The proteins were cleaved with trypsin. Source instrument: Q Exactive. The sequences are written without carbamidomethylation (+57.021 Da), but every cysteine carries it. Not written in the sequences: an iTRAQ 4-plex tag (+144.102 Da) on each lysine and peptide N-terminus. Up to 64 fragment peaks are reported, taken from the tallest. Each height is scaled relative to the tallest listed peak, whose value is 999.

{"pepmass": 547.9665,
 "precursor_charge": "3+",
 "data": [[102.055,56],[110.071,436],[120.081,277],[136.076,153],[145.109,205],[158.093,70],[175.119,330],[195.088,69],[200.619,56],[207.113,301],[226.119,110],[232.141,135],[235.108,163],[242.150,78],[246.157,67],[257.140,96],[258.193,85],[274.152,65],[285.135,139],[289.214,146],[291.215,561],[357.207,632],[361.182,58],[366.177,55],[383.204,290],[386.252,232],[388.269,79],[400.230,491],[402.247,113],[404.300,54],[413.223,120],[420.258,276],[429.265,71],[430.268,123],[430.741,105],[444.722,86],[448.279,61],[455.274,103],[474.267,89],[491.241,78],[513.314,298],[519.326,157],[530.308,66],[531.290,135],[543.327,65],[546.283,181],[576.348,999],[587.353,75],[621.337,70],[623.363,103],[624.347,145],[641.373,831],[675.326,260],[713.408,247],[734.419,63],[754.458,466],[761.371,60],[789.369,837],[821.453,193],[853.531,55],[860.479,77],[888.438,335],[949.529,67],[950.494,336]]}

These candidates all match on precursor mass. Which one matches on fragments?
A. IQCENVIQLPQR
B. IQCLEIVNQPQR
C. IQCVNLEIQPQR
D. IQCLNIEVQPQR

IQCENVIQLPQR (A). Counting the matched b and y ions gives 13 for A, 6 for B, 7 for C and 6 for D.

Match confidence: 99%
Ion assignments: Imm-E 102.055 | cleaved tag 145.109 | y1-NH3+ 158.093 | y1+ 175.119 | y3++ 200.619 | b1+ 258.193 | y3-NH3+ 383.204 | b2+ 386.252 | y3+ 400.230 | y4+ 513.314 | b3+ 546.283 | y5-NH3+ 624.347 | y5+ 641.373 | b4+ 675.326 | y6+ 754.458 | a5+ 761.371 | b5+ 789.369 | precursor++ 821.453 | y7+ 853.531 | b6+ 888.438